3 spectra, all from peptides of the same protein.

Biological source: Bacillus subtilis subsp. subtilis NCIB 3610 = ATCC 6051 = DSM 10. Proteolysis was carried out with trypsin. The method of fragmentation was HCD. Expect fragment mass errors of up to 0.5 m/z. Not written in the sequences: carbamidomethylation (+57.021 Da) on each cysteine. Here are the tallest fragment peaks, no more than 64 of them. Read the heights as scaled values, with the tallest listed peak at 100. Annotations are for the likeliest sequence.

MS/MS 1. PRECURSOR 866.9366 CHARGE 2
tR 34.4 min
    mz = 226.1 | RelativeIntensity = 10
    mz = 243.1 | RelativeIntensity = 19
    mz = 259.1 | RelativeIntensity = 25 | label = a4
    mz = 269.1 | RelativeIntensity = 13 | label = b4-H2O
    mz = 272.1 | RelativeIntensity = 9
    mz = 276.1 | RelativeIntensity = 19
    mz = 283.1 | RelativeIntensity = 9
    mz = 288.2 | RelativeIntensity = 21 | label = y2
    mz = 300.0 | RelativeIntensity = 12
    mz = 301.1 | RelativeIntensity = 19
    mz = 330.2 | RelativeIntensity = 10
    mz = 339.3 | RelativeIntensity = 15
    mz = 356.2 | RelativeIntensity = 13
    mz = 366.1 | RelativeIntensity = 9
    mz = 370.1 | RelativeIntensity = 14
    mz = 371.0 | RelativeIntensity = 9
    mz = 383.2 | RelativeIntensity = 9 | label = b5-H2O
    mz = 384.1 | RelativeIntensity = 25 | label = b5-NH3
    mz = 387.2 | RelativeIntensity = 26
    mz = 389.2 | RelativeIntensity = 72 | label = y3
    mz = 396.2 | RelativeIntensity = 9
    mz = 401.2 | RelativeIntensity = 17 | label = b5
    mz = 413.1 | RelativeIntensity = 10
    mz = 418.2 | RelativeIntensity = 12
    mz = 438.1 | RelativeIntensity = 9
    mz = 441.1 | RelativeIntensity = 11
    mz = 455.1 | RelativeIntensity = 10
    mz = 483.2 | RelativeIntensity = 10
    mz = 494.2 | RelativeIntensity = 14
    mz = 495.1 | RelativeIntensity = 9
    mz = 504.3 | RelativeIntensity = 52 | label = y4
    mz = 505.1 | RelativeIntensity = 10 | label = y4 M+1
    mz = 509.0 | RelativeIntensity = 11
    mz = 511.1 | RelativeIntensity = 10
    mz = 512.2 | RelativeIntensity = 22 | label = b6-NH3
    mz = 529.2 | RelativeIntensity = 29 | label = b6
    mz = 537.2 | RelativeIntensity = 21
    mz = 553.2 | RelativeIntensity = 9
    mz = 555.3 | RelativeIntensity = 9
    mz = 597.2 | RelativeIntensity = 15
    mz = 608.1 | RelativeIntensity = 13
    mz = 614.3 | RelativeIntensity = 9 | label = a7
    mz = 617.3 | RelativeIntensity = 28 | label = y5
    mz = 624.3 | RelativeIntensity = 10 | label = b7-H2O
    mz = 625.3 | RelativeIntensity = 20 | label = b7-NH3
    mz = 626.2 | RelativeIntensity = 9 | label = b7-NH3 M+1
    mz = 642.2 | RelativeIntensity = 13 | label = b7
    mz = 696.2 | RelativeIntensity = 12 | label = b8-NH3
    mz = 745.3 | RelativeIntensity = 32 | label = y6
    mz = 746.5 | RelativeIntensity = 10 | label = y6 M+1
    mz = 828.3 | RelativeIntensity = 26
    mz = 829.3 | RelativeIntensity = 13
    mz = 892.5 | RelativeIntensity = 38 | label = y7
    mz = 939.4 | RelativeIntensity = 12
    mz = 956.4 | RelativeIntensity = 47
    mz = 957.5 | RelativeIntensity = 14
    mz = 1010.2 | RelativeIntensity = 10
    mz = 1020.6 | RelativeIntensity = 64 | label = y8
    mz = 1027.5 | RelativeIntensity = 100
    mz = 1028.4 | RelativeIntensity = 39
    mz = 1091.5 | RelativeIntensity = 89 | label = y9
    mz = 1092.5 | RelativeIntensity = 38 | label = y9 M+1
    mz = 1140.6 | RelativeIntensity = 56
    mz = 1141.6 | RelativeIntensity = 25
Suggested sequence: AASGNQLAQM[Oxidation]QLDTLR (prob. 99%)

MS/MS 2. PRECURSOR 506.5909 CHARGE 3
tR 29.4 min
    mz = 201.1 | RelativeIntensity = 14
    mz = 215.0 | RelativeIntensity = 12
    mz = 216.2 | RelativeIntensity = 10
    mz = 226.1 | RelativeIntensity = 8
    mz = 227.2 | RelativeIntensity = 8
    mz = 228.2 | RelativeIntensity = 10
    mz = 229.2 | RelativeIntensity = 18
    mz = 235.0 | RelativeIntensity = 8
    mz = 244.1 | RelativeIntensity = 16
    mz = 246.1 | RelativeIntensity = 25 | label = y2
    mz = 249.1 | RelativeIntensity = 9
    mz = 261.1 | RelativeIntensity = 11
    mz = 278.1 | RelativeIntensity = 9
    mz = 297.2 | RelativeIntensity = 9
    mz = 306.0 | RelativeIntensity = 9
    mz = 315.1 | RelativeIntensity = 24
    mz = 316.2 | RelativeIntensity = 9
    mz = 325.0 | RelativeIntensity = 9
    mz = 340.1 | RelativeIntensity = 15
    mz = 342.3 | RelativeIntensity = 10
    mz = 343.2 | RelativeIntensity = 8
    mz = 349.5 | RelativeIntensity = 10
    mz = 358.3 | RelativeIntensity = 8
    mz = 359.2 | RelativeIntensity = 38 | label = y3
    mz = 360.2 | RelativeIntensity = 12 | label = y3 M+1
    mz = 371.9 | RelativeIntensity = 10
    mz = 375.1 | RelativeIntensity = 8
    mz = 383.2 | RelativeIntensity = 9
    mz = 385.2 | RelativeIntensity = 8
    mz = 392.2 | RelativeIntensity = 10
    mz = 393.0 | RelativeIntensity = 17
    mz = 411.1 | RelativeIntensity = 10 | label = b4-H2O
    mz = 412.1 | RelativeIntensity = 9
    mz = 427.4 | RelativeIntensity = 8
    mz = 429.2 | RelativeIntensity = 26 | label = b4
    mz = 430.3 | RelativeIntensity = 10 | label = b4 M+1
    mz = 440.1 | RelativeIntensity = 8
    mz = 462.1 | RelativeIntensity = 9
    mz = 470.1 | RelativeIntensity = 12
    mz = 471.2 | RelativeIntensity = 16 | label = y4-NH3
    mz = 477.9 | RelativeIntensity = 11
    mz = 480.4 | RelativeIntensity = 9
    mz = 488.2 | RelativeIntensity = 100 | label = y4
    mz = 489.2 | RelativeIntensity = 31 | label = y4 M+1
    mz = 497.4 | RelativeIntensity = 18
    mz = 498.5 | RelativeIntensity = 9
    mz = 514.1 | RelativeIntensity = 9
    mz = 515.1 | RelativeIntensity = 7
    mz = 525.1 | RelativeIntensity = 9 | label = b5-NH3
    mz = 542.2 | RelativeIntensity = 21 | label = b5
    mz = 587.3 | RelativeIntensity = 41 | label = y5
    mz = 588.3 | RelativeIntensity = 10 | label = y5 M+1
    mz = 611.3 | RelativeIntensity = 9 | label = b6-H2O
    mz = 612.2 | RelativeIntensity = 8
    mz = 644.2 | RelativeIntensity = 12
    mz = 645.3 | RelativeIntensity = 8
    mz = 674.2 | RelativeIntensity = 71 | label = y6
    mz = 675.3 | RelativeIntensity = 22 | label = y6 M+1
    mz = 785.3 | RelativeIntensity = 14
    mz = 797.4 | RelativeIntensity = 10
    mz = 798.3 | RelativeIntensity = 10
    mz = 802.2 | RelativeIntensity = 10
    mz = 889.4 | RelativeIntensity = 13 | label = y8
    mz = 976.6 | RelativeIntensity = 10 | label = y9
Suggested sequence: NAENISSQSVEIAR (prob. 99%)

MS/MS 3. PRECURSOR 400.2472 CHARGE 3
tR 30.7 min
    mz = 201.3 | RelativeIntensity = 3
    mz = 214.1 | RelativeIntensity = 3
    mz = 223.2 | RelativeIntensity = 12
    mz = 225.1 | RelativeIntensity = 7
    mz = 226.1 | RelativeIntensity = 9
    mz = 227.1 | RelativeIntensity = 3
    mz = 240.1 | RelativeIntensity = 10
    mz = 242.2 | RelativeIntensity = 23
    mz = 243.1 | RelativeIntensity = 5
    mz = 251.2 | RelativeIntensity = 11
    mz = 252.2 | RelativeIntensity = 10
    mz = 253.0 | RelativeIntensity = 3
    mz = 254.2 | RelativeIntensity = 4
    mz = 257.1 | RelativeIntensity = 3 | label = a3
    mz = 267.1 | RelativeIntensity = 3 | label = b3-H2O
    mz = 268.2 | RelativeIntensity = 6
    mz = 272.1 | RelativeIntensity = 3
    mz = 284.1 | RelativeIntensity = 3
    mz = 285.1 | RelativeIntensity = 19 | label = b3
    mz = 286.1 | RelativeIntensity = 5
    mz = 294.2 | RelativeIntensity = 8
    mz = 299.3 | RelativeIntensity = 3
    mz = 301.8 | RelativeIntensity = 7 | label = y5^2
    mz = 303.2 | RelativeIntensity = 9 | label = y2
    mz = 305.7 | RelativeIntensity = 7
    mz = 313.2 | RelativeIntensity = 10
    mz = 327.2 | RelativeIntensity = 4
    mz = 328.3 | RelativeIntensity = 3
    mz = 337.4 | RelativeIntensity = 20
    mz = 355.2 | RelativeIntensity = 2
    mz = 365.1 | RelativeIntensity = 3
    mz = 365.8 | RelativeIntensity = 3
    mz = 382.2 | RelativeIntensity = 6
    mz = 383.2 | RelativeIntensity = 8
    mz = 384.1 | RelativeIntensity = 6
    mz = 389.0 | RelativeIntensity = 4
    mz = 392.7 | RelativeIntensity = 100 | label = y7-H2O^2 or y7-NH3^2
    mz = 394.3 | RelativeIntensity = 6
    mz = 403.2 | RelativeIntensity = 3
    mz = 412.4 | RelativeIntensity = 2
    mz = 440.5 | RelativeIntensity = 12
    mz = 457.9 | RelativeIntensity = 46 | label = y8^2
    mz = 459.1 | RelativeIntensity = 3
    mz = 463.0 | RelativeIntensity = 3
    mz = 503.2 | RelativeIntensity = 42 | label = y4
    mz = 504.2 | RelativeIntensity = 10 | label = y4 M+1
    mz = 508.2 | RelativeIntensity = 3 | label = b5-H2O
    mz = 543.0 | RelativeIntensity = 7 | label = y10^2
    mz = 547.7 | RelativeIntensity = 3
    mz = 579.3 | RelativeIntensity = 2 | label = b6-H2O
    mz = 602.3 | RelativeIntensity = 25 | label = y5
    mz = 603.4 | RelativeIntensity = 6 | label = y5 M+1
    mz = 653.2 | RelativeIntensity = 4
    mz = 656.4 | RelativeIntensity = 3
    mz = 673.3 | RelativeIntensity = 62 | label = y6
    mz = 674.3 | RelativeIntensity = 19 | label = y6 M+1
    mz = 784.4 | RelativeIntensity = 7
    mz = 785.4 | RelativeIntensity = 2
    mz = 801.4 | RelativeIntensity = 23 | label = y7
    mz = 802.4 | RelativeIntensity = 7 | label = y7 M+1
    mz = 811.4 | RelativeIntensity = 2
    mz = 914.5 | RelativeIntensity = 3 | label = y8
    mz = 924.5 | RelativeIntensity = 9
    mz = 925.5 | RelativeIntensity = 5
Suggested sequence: NGIIQAVTVKR (prob. 99%)

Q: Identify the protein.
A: Uncharacterized protein YceH (yceH, O34833).

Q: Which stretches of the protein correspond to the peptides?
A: AASGNQLAQMQLDTLR (191-206), NGIIQAVTVKR (260-270), NAENISSQSVEIAR (292-305).

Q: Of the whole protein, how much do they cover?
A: Residues covered: 41; residues in the protein: 363; coverage: 11%.